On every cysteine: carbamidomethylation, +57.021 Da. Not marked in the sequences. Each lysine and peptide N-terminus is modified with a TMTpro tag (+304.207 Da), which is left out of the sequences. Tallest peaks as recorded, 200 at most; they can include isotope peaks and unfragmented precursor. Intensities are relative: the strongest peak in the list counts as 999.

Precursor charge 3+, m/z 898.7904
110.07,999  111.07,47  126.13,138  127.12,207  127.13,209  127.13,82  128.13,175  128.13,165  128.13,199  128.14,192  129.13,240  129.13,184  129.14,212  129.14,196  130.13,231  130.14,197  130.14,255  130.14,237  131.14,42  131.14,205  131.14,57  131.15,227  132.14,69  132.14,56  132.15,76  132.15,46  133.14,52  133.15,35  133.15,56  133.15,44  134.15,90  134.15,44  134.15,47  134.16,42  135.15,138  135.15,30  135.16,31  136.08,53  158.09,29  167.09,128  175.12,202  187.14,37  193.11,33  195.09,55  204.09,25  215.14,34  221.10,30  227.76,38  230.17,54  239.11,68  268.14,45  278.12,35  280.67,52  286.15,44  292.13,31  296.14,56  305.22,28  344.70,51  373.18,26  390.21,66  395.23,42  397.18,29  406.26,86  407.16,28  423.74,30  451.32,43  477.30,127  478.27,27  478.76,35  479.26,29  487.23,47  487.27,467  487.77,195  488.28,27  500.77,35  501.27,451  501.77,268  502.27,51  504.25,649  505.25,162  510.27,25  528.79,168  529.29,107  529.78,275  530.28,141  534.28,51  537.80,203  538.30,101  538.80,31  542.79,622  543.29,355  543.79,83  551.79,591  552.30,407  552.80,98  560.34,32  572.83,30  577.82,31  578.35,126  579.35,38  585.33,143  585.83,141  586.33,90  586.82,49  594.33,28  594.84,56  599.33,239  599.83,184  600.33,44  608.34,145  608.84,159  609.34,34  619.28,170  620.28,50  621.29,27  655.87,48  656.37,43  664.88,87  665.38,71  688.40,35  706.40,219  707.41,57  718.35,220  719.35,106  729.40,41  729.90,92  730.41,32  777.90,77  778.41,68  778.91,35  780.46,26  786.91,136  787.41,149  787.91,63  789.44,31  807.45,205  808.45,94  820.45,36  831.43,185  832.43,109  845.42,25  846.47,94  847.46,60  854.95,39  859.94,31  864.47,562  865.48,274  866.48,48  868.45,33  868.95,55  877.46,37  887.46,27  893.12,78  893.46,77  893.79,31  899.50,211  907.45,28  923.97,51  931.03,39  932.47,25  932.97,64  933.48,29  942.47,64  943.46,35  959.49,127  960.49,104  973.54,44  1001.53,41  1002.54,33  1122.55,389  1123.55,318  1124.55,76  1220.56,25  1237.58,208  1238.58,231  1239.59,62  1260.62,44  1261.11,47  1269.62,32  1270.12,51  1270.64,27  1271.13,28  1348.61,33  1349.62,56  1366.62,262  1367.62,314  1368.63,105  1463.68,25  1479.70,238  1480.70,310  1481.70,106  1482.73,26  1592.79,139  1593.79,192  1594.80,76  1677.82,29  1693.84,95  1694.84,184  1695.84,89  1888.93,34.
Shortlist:
1. TATQTGHTLLEDYQIVDNSQR, probability 99%
Modifications: only the fixed ones | Formula: C108[13C]7H185N31[15N]2O41 | Calculated monoisotopic mass: 2693.3581 Da | Intensity explained: 83% | Source protein: Spartin (SPART, Q8N0X7) | Residues: 616-636 | Precursor neutral mass: 2693.349 Da | Stretches of unproven order: S19-Q20
Fragment matches:
175.12: y1
390.21: y3
504.25: y4
619.28: y5
718.35: y6
831.43: y7
959.49: y8
1122.55: y9
1237.58: y10
1366.62: y11
1479.70: y12
1592.79: y13
1693.84: y14
406.26: b1
477.30: b2
578.35: b3
706.40: b4
807.45: b5
864.47: b6
1001.53: b7
501.27: b7²⁺
551.79: b8²⁺
608.34: b9²⁺
664.88: b10²⁺
729.40: b11²⁺
786.91: b12²⁺
868.45: b13²⁺
932.47: b14²⁺
1260.62: b20²⁺
158.09: y1-NH3
286.15: y2-NH3
373.18: y3-NH3
487.23: y4-NH3
942.47: y8-NH3
1220.56: y10-NH3
1348.61: y11-H2O
907.45: y15-NH3²⁺
560.34: b3-H2O
688.40: b4-H2O
789.44: b5-H2O
846.47: b6-H2O
542.79: b8-H2O²⁺
599.33: b9-H2O²⁺
655.87: b10-H2O²⁺
777.90: b12-H2O²⁺
859.94: b13-NH3²⁺
923.97: b14-NH3²⁺
973.54: a7
893.12: prec-NH3³⁺
167.09: GH-CO internal
187.14: TL-CO internal
195.09: GH internal
215.14: TL internal
221.10: HT-H2O internal
239.11: HT internal
278.12: TGH-H2O internal
292.13: YQ internal
296.14: TGH internal
397.18: TGHT internal
407.16: DYQ internal
110.07: H immonium
136.08: Y immonium
305.22: tag ion
126.13: reporter
127.12: reporter
127.13: reporter
127.13: reporter
128.13: reporter
128.13: reporter
128.13: reporter
128.14: reporter
129.13: reporter
129.13: reporter
129.14: reporter
129.14: reporter
130.13: reporter
130.14: reporter
130.14: reporter
130.14: reporter
131.14: reporter
131.14: reporter
131.14: reporter
131.15: reporter
132.14: reporter
132.14: reporter
132.15: reporter
132.15: reporter
133.14: reporter
133.15: reporter
133.15: reporter
133.15: reporter
134.15: reporter
134.15: reporter
134.15: reporter
134.16: reporter
135.15: reporter
135.15: reporter
135.16: reporter
111.07: H immonium isotope
501.77: b7²⁺ isotope
502.27: b7²⁺ 2nd isotope
505.25: y4 isotope
543.29: b8-H2O²⁺ isotope
543.79: b8-H2O²⁺ 2nd isotope
552.30: b8²⁺ isotope
552.80: b8²⁺ 2nd isotope
579.35: b3 isotope
599.83: b9-H2O²⁺ isotope
600.33: b9-H2O²⁺ 2nd isotope
608.84: b9²⁺ isotope
609.34: b9²⁺ 2nd isotope
620.28: y5 isotope
621.29: y5 2nd isotope
656.37: b10-H2O²⁺ isotope
665.38: b10²⁺ isotope
707.41: b4 isotope
719.35: y6 isotope
778.41: b12-H2O²⁺ isotope
778.91: b12-H2O²⁺ 2nd isotope
787.41: b12²⁺ isotope
787.91: b12²⁺ 2nd isotope
808.45: b5 isotope
832.43: y7 isotope
865.48: b6 isotope
866.48: b6 2nd isotope
868.95: b13²⁺ isotope
893.46: prec-NH3³⁺ isotope
893.79: prec-NH3³⁺ 2nd isotope
943.46: y8-NH3 isotope
960.49: y8 isotope
1002.54: b7 isotope
1123.55: y9 isotope
1124.55: y9 2nd isotope
1238.58: y10 isotope
1239.59: y10 2nd isotope
1261.11: b20²⁺ isotope
1367.62: y11 isotope
1368.63: y11 2nd isotope
1480.70: y12 isotope
1481.70: y12 2nd isotope
1593.79: y13 isotope
1594.80: y13 2nd isotope
1694.84: y14 isotope
1695.84: y14 2nd isotope

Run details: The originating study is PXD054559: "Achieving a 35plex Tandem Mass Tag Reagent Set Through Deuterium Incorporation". Sampled organism(s): Homo sapiens. Digested with trypsin. Fragmentation by HCD.